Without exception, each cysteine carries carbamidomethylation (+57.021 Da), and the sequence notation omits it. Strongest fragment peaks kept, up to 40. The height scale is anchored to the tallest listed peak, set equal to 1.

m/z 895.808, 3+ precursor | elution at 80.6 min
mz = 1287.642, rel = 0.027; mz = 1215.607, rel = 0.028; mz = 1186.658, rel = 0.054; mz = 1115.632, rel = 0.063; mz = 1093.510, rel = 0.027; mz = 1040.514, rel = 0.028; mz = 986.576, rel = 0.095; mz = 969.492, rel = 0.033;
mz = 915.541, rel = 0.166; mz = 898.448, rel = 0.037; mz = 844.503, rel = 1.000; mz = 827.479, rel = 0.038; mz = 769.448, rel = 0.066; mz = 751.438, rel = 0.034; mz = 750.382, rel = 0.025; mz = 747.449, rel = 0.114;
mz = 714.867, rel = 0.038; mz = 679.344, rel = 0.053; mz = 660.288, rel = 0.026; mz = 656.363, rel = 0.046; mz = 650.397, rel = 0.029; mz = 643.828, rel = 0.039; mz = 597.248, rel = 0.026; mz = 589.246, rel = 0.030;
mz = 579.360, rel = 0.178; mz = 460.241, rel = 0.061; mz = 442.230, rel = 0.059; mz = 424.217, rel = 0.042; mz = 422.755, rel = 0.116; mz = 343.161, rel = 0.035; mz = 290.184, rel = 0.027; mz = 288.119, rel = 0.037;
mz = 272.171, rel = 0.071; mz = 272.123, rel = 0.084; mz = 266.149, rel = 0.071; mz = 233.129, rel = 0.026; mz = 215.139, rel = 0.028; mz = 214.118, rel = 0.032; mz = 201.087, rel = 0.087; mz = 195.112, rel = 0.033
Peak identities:
* 272.171 = y2
* 579.360 = y5
* 290.184 = y5²⁺
* 650.397 = y6
* 747.449 = y7
* 844.503 = y8
* 422.755 = y8²⁺
* 915.541 = y9
* 986.576 = y10
* 1186.658 = y12
* 215.139 = b2
* 460.241 = b5
* 656.363 = b7
* 769.448 = b8
* 1215.607 = b12
* 827.479 = y8-NH3
* 442.230 = b5-H2O
* 751.438 = b8-H2O
* 195.112 = PP internal
* 201.087 = EA internal
* 214.118 = AAA internal
* 266.149 = APP internal
* 272.123 = EAA internal
* 343.161 = GSTP internal
Leading candidate: LTGSTPVITSEEAAAAAEAAPPAPPLPR
Conf.: 65%
Next best: LTGSTPVISTEEAAAAAEAAPPAPPLPR (35%)
Another sequence also explains some of the peaks.
Neutral mass: 2684.402 Da

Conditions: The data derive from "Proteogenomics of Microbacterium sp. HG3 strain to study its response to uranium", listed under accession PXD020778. Sampled organism(s): Microbacterium sp. The sample: strain: HG3. Digestion was done with trypsin. These spectra were measured on Q Exactive HF.